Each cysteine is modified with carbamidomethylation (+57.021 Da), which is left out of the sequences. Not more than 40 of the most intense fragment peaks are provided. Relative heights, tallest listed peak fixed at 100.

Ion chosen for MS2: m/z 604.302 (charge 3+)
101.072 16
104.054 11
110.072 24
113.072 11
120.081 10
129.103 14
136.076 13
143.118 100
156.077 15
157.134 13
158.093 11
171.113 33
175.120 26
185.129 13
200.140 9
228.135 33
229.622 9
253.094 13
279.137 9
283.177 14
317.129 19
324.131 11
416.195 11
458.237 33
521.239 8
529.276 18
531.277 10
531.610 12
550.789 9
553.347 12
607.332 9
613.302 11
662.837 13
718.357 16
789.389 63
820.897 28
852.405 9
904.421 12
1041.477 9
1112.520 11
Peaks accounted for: y1 (175.120); y4 (458.237); y4++ (229.622); y5 (529.276); y7 (789.389); y8 (904.421); y9 (1041.477); y9++ (521.239); y10 (1112.520); y11++ (613.302); y12++ (662.837); y15++ (820.897); b2 (171.113); b3 (228.135); y1-NH3 (158.093); y13-NH3++ (718.357); a2 (143.118); a3 (200.140); int IA-CO (157.134); int IA (185.129); int HD (253.094); int GMQ (317.129); int AHD (324.131); int GMQV (416.195); immonium Q (101.072); immonium M (104.054); immonium H (110.072); immonium Y (136.076)
Candidate: GLGMQVIAHDPYAPADR
How sure: almost certain
Molecular formula: C79H123N23O24S
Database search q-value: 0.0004
Precursor neutral mass: 1809.884 Da
Residues the ladder does not order: G1-L2, M4-Q5, P11-Y12, P14-D16

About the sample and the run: The sample material stems from Marchantia polymorpha. Protease: trypsin. The spectra come from Q Exactive, and fragmentation was by HCD.